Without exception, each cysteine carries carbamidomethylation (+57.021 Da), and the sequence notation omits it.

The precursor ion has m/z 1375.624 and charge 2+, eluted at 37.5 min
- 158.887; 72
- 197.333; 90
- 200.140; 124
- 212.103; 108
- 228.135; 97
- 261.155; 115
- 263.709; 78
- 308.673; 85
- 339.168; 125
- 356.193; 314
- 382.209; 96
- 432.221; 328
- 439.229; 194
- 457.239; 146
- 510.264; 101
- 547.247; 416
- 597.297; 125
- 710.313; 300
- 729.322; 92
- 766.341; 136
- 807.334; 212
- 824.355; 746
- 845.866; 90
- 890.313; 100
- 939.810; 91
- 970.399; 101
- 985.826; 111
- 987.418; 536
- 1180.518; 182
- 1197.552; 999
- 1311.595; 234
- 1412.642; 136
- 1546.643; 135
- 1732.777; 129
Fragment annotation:
- y2 +NK, 261.155
- y4 +GN, 432.221
- y5 +D, 547.247
- y6 +Y, 710.313
- y7 +N, 824.355
- y8 +Y, 987.418
- y10 +PL, 1197.552
- y11 +N, 1311.595
- y12 +T, 1412.642
- b2 +NL, 228.135
- b3 +Q, 356.193
- b4 +T, 457.239
- y7-NH3, 807.334
- y8-NH3, 970.399
- y10-NH3, 1180.518
- b3-NH3, 339.168
- b4-H2O, 439.229
- b5-H2O, 510.264
- b6-H2O, 597.297
- b7-NH3, 729.322
- a2, 200.140
- int(NP), 212.103
- int(PLYNYD), 766.341
Match: NLQTASMASVTSM[+15.9949]TNPLYNYDGNNK
Probability: 80%
Not ruled out: NLQTASM[+15.9949]ASVTSMTNPLYNYDGNNK 20%

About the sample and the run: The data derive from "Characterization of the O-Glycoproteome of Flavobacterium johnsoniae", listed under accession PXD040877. In terms of species, the sample is from Flavobacterium johnsoniae UW101. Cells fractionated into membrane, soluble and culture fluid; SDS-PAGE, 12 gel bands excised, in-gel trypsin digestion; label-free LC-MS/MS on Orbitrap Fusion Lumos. Sample details: strain: UW101; extract: SDS-PAGE gel bands, trypsin digest. The protein sample was treated with trypsin for digestion. Run on Orbitrap Fusion Lumos.